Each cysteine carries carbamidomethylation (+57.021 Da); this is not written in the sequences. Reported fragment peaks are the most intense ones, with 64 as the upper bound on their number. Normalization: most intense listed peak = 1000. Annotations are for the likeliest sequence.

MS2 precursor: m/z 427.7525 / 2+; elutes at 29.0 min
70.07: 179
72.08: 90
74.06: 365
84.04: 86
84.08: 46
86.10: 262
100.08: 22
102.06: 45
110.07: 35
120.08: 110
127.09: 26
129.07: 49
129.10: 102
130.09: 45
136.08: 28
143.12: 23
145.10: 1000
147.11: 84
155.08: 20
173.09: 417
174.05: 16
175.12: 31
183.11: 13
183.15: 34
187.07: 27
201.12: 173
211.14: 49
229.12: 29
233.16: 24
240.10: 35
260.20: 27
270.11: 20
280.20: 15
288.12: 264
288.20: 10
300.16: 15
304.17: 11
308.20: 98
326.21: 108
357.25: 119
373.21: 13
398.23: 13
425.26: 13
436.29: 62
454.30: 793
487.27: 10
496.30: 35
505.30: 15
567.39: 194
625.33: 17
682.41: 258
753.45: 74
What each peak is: imm P = 70.07, a1 = 74.06, imm K-NH3 = 84.08, imm L/I = 86.10, y1-H2O = 129.10, y1-NH3 = 130.09, a2 = 145.10, y1 = 147.11, b2-H2O = 155.08, b2 = 173.09, int LP-CO = 183.15, int AD = 187.07, int DL-CO = 201.12, int LP = 211.14, int DL = 229.12, y2 = 260.20, b3-H2O = 270.11, b3 = 288.12, int ADL = 300.16, int LPP = 308.20, y3 = 357.25, y4-H2O = 436.29, y4 = 454.30, y5 = 567.39, y6 = 682.41, y7 = 753.45
Proposed peptide: TADLPPIK
Posterior probability: 0.99
Modifications: none | Chemical formula: C39H67N9O12 | Backbone bonds with an ion: 7 of 7 | From protein: Phosphotransferase (SMACR_07059, A0A8S8ZCA9) | Residues: 183-190 | Order not shown by the fragments: none

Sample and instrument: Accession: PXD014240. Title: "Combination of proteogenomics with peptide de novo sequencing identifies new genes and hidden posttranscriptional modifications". Source species: Sordaria macrospora. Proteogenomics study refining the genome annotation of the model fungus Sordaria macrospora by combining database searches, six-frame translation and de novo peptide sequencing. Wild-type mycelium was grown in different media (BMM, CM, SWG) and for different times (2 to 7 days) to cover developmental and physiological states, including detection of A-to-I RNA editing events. Sample conditions: strain: R19027 (wild type); genotype: wild type; genome: PRJNA391581; material: mycelium; time: 7 days; medium: BMM liquid medium; method: trypsin digestion, pH 8. The protease here was trypsin.